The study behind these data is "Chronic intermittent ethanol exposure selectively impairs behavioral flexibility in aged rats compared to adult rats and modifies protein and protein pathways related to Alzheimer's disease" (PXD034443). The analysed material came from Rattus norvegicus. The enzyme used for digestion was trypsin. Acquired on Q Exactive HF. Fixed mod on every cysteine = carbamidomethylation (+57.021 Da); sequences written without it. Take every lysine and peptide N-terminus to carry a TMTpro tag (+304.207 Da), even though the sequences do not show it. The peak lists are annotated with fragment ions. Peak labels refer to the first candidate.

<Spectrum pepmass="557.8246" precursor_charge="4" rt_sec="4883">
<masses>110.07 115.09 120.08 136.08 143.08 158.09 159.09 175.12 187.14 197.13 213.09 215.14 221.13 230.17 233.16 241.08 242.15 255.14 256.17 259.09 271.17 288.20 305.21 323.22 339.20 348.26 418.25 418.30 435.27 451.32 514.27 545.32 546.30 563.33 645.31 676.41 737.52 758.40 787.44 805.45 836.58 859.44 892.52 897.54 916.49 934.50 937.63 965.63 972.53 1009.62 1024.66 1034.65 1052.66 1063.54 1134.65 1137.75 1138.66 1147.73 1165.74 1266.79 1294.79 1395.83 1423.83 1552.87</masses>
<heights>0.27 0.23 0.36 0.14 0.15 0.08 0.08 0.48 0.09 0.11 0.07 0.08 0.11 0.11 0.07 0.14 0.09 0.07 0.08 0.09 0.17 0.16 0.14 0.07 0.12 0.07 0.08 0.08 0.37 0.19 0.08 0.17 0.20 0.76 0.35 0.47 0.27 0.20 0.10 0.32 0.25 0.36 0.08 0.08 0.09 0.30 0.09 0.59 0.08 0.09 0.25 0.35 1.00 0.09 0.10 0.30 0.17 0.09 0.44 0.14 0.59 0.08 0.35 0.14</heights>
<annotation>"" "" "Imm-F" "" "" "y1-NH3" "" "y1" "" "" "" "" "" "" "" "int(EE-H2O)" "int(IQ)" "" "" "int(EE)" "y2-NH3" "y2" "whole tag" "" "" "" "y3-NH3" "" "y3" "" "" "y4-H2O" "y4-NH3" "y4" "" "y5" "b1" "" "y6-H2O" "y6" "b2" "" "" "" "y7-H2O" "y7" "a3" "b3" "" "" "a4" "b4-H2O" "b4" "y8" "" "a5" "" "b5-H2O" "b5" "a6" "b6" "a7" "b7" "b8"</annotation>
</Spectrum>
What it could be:
  KVESLEEEIQFLR - near certain
Molecular formula: C88[13C]14H168N20[15N]4O30
Intensity explained: 72%
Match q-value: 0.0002
From protein: Glial fibrillary acidic protein (Gfap, P47819)
Organism: Rattus norvegicus
Measured neutral mass: 2227.269 Da
Stretches of unproven order: none